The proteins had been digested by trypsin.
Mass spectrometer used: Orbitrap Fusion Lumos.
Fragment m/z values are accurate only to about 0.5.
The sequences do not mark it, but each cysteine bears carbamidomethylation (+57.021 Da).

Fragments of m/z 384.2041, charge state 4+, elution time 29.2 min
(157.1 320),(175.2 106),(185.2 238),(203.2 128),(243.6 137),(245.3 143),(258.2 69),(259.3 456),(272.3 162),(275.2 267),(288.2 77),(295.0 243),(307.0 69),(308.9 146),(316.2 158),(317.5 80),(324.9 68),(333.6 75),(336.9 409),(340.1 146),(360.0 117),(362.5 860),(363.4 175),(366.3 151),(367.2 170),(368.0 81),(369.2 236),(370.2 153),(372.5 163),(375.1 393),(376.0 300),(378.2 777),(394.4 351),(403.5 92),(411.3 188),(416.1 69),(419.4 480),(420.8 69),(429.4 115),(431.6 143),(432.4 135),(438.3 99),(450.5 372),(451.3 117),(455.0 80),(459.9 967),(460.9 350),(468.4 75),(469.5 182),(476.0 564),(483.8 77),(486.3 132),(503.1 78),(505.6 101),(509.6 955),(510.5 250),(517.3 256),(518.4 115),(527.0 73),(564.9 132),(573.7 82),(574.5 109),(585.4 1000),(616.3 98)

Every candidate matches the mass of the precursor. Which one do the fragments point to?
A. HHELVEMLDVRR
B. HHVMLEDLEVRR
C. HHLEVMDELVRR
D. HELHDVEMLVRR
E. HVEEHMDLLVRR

Candidate C, HHLEVMDELVRR.

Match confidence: 0.99
Peak labels: {"y7(2+)": 459.9, "y8(2+)": 509.6, "b4(2+)": 259.3, "y5(2+)": 336.9, "y6(2+)": 394.4, "y1-H2O": 157.1, "b2": 275.2, "b4": 517.3, "b5(2+)": 308.9, "b7(2+)": 431.6, "b4 isotope": 518.4, "y1": 175.2, "b5": 616.3, "y9(2+)": 573.7, "y7(3+)": 307.0, "y10(3+)": 420.8}